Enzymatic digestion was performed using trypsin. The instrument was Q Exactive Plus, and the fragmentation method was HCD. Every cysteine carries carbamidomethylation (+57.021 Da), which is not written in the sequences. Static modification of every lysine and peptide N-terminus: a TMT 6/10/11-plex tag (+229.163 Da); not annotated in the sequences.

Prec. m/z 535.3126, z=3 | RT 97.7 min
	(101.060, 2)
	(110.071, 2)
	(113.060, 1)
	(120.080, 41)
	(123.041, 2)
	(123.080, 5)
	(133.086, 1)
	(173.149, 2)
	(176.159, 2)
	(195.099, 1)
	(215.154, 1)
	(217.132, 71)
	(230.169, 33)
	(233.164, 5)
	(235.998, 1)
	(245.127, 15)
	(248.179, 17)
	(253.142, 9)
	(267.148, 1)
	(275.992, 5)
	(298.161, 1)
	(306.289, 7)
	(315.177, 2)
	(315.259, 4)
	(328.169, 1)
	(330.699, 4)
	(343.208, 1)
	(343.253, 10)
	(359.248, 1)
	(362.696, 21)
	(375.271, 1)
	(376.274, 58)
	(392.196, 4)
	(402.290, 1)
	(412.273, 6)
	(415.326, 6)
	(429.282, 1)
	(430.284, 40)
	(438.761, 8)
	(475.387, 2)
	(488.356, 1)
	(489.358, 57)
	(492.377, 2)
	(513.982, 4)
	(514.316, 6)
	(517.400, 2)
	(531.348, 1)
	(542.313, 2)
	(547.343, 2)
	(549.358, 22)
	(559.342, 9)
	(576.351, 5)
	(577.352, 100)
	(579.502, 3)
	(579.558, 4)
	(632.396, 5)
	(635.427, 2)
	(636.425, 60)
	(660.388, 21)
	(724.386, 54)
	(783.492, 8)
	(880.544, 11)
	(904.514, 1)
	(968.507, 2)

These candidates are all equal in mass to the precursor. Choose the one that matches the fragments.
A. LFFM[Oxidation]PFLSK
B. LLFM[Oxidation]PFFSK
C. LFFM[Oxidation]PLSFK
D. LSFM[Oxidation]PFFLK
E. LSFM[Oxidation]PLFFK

Option D: LSFM[Oxidation]PFFLK.

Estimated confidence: 99%
Explained peaks:
* 120.08 = immonium F
* 217.13 = int. PF-28
* 230.17 = cleaved tag
* 245.13 = int. PF
* 315.26 = a1
* 343.25 = b1
* 359.25 = y1-17
* 376.27 = y1
* 392.20 = int. PFF
* 402.29 = a2
* 412.27 = b2-18
* 430.28 = b2
* 489.36 = y2
* 513.98 = p-64^3
* 514.32 = p-64^3 13C
* 549.36 = a3
* 559.34 = b3-18
* 577.35 = b3
* 636.43 = y3
* 660.39 = b4-64
* 724.39 = b4
* 783.49 = y4
* 880.54 = y5
* 904.51 = b6-64
* 968.51 = b6